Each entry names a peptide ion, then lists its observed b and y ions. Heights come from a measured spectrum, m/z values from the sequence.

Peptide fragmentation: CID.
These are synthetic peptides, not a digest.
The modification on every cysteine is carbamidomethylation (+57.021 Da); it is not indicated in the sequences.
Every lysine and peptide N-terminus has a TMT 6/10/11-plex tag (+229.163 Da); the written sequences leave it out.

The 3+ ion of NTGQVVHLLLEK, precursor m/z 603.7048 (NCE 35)
376.2757 : 20% [y1+]
483.2719 : 100% [b7++]
491.3184 : 17% [y6++]
505.3183 : 39% [y2+]
539.8140 : 74% [b8++]
540.8525 : 40% [y7++]
596.3560 : 28% [b9++]
618.4024 : 44% [y3+]
630.3409 : 6% [b4+]
652.8980 : 39% [b10++]
717.4193 : 14% [b11++]
729.4092 : 11% [b5+]
731.4865 : 48% [y4+]
733.4506 : 2% [y11++]
828.4777 : 36% [b6+]
844.5705 : 19% [y5+]
965.5366 : 2% [b7+]
981.6295 : 5% [y6+]

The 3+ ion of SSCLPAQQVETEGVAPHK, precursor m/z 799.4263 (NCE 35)
257.1710 : 10% [y2++]
305.6974 : 13% [y3++]
341.2159 : 6% [y4++]
376.2757 : 22% [y1+]
390.7501 : 1% [y5++]
404.2343 : 1% [b2+]
419.2608 : 9% [y6++]
483.7821 : 1% [y7++]
513.3347 : 16% [y2+]
534.3060 : 5% [y8++]
564.2649 : 7% [b3+]
598.8273 : 6% [y9++]
610.3874 : 100% [y3+]
648.3615 : 5% [y10++]
677.3490 : 70% [b4+]
681.4245 : 52% [y4+]
712.3907 : 4% [y11++]
774.4017 : 4% [b5+]
776.4200 : 7% [y12++]
780.4929 : 13% [y5+]
837.5144 : 26% [y6+]
845.4388 : 18% [b6+]
860.4650 : 9% [y14++]
917.0070 : 2% [y15++]
966.5570 : 8% [y7+]
973.4974 : 20% [b7+]
997.0223 : 1% [y16++]
1011.0016 : 12% [b17++]
1040.5383 : 2% [y17++]
1067.6046 : 10% [y8+]
1101.5560 : 21% [b8+]
1196.6472 : 8% [y9+]
1200.6244 : 17% [b9+]
1295.7157 : 3% [y10+]
1329.6670 : 12% [b10+]
1423.7743 : 1% [y11+]
1430.7147 : 2% [b11+]
1559.7573 : 4% [b12+]
1616.7788 : 1% [b13+]
1715.8472 : 4% [b14+]
1786.8843 : 4% [b15+]

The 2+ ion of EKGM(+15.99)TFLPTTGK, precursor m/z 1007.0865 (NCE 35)
359.2128 : 4% [b1+]
376.2757 : 9% [y1+]
433.2972 : 13% [y2+]
534.3448 : 11% [y3+]
584.8254 : 4% [b6++]
635.3926 : 3% [y4+]
641.3675 : 3% [b7++]
716.4707 : 11% [b2+]
732.4453 : 100% [y5+]
773.4922 : 7% [b3+]
790.9415 : 3% [b10++]
819.4523 : 4% [b11++]
827.9838 : 26% [y11++]
845.5294 : 12% [y6+]
920.5276 : 6% [b4+]
992.5978 : 9% [y7+]
1021.5753 : 3% [b5+]
1093.6455 : 6% [y8+]
1168.6437 : 11% [b6+]
1240.6809 : 1% [y9+]
1281.7277 : 60% [b7+]
1297.7024 : 10% [y10+]
1378.7805 : 1% [b8+]
1479.8281 : 5% [b9+]
1580.8759 : 7% [b10+]
1637.8973 : 4% [b11+]
1654.9602 : 6% [y11+]

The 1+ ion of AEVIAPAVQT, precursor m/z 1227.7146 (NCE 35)
430.2499 : 19% [b2+]
515.2824 : 4% [y5+]
529.3184 : 28% [b3+]
586.3195 : 3% [y6+]
642.4024 : 50% [b4+]
713.4395 : 100% [b5+]
810.4922 : 3% [b6+]
881.5294 : 21% [b7+]
980.5978 : 50% [b8+]
1108.6564 : 41% [b9+]

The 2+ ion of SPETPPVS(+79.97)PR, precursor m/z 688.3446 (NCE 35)
272.1717 : 100% [y2+]
317.2022 : 35% [b1+]
318.1493 : 5% [y5++]
414.2550 : 1% [b2+]
417.1995 : 2% [y7++]
439.1701 : 6% [y3+]
481.7208 : 2% [y8++]
530.2472 : 4% [y9++]
538.2385 : 3% [y4+]
543.2976 : 34% [b3+]
635.2913 : 17% [y5+]
644.3453 : 78% [b4+]
732.3440 : 47% [y6+]
741.3980 : 3% [b5+]
833.3917 : 11% [y7+]
838.4508 : 1% [b6+]
937.5192 : 8% [b7+]
962.4343 : 17% [y8+]
1059.4871 : 23% [y9+]
1104.5176 : 8% [b8+]
1201.5703 : 3% [b9+]